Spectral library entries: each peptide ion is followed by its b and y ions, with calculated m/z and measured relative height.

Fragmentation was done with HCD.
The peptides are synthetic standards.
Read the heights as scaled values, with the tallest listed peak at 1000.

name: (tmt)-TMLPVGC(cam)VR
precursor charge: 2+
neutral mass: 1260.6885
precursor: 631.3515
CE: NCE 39
1) 575.3424 [1000] "b3+"
2) 687.3607 [710] "y6+"
3) 462.2584 [670] "b2+"
4) 175.1190 [620] "y1+"
5) 331.2179 [490] "b1+"
6) 931.4852 [240] "y8+"
7) 828.4851 [220] "b6+"
8) 800.4447 [210] "y7+"
9) 771.4636 [170] "b5+"
10) 274.1874 [120] "y2+"
11) 988.5157 [100] "b7+"
12) 672.3952 [90] "b4+"
13) 491.2395 [80] "y4+"
14) 590.3079 [50] "y5+"
15) 344.1840 [20] "y6++"
END

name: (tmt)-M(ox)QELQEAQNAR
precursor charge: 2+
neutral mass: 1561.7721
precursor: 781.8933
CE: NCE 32
1) 559.2947 [1000] "y5+"
2) 175.1190 [714] "y1+"
3) 377.2056 [428] "b1+"
4) 929.4799 [428] "y8+"
5) 1186.5811 [428] "y10+"
6) 634.3068 [286] "b3+"
7) 688.3373 [286] "y6+"
8) 747.3909 [286] "b4+"
9) 816.3959 [286] "y7+"
10) 1004.4920 [286] "b6+"
11) 1058.5225 [286] "y9+"
12) 246.1561 [143] "y2+"
13) 360.1990 [143] "y3+"
14) 875.4494 [143] "b5+"
END

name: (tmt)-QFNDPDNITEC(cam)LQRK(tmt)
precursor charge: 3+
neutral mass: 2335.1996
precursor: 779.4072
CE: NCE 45
1) 734.3671 [1000] "b4+"
2) 358.2288 [860] "b1+"
3) 376.2757 [720] "y1+"
4) 120.0811 [320] "immonium F"
5) 619.3401 [270] "b3+"
6) 946.4468 [260] "b6+"
7) 505.2972 [230] "b2+"
8) 1060.4897 [210] "b7+"
9) 1163.6404 [170] "y7+"
10) 467.2787 [110] "y5++"
11) 933.5501 [110] "y5+"
12) 695.8873 [100] "y9++"
13) 801.9272 [90] "y11++"
14) 1062.5928 [80] "y6+"
15) 1602.8472 [60] "y11+"
16) 532.3768 [50] "y2+"
17) 773.5195 [50] "y4+"
18) 1390.7675 [50] "y9+"
19) 387.2634 [40] "y4++"
20) 1276.7245 [40] "y8+"
21) 660.4354 [30] "y3+"
22) 1505.7943 [30] "y10+"
END

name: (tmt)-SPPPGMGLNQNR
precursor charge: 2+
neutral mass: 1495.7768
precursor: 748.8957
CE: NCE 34
1) 317.2022 [1000] "b1+"
2) 590.7982 [830] "y11++"
3) 1180.5891 [790] "y11+"
4) 542.2719 [770] "y10++"
5) 986.4836 [290] "y9+"
6) 1083.5364 [260] "y10+"
7) 493.7455 [200] "y9++"
8) 175.1190 [80] "y1+"
9) 701.3689 [70] "y6+"
10) 853.4440 [70] "b7+"
11) 414.2550 [50] "b2+"
12) 796.4225 [50] "b6+"
13) 889.4308 [50] "y8+"
14) 966.5280 [50] "b8+"
15) 1322.6725 [40] "b11+"
16) 417.2205 [30] "y3+"
17) 531.2634 [30] "y4+"
18) 665.3820 [30] "b5+"
19) 1080.5709 [30] "b9+"
20) 511.3078 [20] "b3+"
21) 644.3475 [20] "y5+"
22) 832.4094 [20] "y7+"
23) 1208.6295 [20] "b10+"
END

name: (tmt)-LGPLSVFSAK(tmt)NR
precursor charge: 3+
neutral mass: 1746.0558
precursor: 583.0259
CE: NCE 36
1) 702.9117 [1000] "y11++"
2) 697.4446 [470] "b5+"
3) 400.2757 [350] "b2+"
4) 786.9793 [350] "b11++"
5) 343.2543 [330] "b1+"
6) 674.4009 [320] "y10++"
7) 951.5573 [280] "y6+"
8) 175.1190 [260] "y1+"
9) 610.4125 [200] "b4+"
10) 804.4889 [200] "y5+"
11) 1137.6577 [140] "y8+"
12) 569.3325 [130] "y8++"
13) 476.2823 [110] "y6++"
14) 729.9579 [110] "b10++"
15) 1050.6257 [90] "y7+"
16) 717.4569 [80] "y4+"
17) 402.7481 [70] "y5++"
18) 1250.7418 [70] "y9+"
19) 525.8165 [60] "y7++"
20) 943.5814 [60] "b7+"
21) 359.2321 [50] "y4++"
22) 289.1619 [40] "y2+"
23) 625.8746 [40] "y9++"
24) 646.4198 [40] "y3+"
25) 1030.6134 [30] "b8+"
26) 1404.8160 [30] "y11+"
27) 323.7135 [20] "y3++"
28) 497.3285 [20] "b3+"
29) 1101.6505 [20] "b9+"
30) 1347.7946 [10] "y10+"
END

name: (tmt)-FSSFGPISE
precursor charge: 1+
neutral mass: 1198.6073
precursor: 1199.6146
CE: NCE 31
1) 755.3926 [1000] "b5+"
2) 698.3711 [900] "b4+"
3) 551.3027 [790] "b3+"
4) 965.5294 [440] "b7+"
5) 377.2386 [430] "b1+"
6) 464.2707 [430] "b2+"
7) 1052.5614 [250] "b8+"
8) 852.4453 [140] "b6+"
9) 445.2293 [130] "y4+"
10) 502.2508 [70] "y5+"
END

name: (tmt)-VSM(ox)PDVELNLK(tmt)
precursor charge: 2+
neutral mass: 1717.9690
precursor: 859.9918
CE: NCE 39
1) 329.2386 [1000] "b1+"
2) 416.2707 [990] "b2+"
3) 376.2757 [898] "y1+"
4) 489.3598 [479] "y2+"
5) 603.4027 [469] "y3+"
6) 716.4868 [367] "y4+"
7) 1156.6775 [306] "y8+"
8) 944.5978 [255] "y6+"
9) 845.5294 [214] "y5+"
10) 563.3060 [163] "b3+"
11) 775.3857 [92] "b5+"
12) 1003.4968 [51] "b7+"
13) 1059.6248 [41] "y7+"
14) 578.8424 [20] "y8++"
15) 874.4542 [20] "b6+"
16) 1116.5808 [20] "b8+"
17) 1230.6238 [20] "b9+"
END